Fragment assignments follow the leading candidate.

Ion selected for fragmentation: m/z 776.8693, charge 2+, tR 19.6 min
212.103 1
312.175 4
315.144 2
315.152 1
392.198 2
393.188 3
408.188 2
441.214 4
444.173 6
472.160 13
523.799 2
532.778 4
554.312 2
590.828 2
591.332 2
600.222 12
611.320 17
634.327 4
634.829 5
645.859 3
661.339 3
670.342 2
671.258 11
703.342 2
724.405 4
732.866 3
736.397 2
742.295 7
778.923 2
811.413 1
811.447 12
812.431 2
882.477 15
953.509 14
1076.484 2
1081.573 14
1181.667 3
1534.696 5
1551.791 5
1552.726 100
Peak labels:
y2 312.175
y3 441.214
y4 554.312
y5 611.320
y6 724.405
y7 811.447
y8 882.477
y9 953.509
y10 1081.573
y11^2 634.327
b4 472.160
b5 600.222
b6 671.258
b7 742.295
y10-17^2 532.778
y12-17^2 661.339
parent 1552.726
internal-WQ 315.144
y11^2 M+1 634.829
Candidate: C(pyrocam)AAWQAASLGIEHR, 70%; or anything else, 30%

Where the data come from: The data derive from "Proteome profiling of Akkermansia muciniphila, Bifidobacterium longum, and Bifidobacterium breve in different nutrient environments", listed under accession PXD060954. Sampled organism(s): Akkermansia muciniphila ATCC BAA-835. Proteins were proteolysed with trypsin. The instrument was timsTOF Pro.